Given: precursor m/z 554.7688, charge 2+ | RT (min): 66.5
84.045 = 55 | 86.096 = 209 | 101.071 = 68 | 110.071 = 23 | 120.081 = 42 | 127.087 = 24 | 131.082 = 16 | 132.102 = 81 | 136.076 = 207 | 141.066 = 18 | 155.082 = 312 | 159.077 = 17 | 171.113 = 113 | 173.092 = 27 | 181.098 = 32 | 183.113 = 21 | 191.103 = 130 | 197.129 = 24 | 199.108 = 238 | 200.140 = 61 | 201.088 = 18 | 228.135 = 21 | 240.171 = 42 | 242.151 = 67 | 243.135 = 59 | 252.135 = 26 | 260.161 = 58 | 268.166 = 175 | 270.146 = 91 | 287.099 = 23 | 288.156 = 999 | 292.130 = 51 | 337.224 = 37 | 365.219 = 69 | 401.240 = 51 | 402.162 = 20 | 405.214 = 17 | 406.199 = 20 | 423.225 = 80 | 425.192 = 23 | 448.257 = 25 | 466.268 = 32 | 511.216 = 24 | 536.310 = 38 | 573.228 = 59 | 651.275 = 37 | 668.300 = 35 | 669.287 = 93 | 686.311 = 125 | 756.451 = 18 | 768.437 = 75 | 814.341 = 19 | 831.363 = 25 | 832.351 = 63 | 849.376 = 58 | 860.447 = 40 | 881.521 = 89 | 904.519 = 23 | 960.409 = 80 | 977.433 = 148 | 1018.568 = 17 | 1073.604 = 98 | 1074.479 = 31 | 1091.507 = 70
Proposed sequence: GTQDGNIYQL (confidence 0.99)
PTMs: none
Formula: C47H73N13O18
Monoisotopic mass: 1107.5197 Da
Share of listed intensity explained: 35%
Backbone bonds with an ion: 6 of 9
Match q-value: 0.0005
Species: Homo sapiens
Precursor neutral mass: 1107.523 Da
Ions assigned: 132.102 [y_1+] | 260.161 [y_2+] | 423.225 [y_3+] | 536.310 [y_4+] | 159.077 [b_2+] | 402.162 [b_4+] | 573.228 [b_6+] | 686.311 [b_7+] | 849.376 [b_8+] | 977.433 [b_9+] | 242.151 [y_2-H2O+] | 243.135 [y_2-NH3+] | 405.214 [y_3-H2O+] | 406.199 [y_3-NH3+] | 141.066 [b_2-H2O+] | 668.300 [b_7-H2O+] | 669.287 [b_7-NH3+] | 831.363 [b_8-H2O+] | 832.351 [b_8-NH3+] | 960.409 [b_9-NH3+] | 131.082 [a_2+] | 287.099 [int. DGN] | 84.045 [imm Q-NH3] | 86.096 [imm L/I] | 101.071 [imm Q] | 136.076 [imm Y]

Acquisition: Sample: Homo sapiens. Conditions of this sample: run type: fraction series; strain: SK-N-MC expressing HLA-A*02:01; material: cells; health: Ewing sarcoma; treatment: untreated; extract: HLA class I peptides (bb7.2 immunoprecipitation); fraction: 8. Keep in mind that nobody digested this sample with a protease before measuring it. What were the spectra measured on? Orbitrap Fusion.